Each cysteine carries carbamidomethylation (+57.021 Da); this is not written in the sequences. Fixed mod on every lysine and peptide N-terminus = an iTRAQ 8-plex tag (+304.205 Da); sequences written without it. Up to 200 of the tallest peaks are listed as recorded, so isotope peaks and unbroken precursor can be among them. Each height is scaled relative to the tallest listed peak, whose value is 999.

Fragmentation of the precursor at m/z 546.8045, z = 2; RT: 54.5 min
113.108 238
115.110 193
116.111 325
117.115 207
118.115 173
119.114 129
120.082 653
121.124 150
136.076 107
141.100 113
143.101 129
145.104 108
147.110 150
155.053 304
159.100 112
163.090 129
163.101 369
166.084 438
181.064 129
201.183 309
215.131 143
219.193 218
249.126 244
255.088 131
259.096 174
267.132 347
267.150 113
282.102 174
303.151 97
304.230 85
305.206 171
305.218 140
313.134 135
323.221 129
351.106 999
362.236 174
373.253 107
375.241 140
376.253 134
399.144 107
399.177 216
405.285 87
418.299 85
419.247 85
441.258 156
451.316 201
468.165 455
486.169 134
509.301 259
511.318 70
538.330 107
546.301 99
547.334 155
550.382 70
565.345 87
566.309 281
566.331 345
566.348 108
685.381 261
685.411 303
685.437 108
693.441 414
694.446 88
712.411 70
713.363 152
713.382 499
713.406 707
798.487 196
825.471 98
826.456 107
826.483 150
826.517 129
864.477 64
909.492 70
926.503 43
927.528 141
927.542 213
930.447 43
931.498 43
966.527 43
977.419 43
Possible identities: {"GFGFITF": 0.98}
Mods: only the fixed ones
Formula: C48[13C]7H77N10[15N]O12
Theoretical neutral mass: 1091.5958 Da
Mass error: -1.3 ppm
Intensity explained: 30%
Cleavages seen: 6 of 6
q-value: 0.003
Cleavage: one end was not made by the enzyme
Order not shown by the fragments: none
Fragment assignments:
mz,ion
113.108,reporter
115.110,reporter
116.111,reporter
117.115,reporter
118.115,reporter
119.114,reporter
166.084,y1
249.126,y2-H2O
267.132,y2
362.236,b1
509.301,b2
538.330,a3
566.309,y5-H2O
566.331,b3
713.363,y6-H2O
713.382,b4
798.487,a5
826.483,b5
927.528,b6

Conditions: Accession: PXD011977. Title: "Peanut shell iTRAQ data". Derived from Arachis hypogaea. Recorded for this sample: run type: fraction series; material: shell; extract: high-pH reversed-phase peptide fraction; itraq channels: mixed treatment conditions. The digestion used trypsin. Mass spectrometer used: TripleTOF 5600.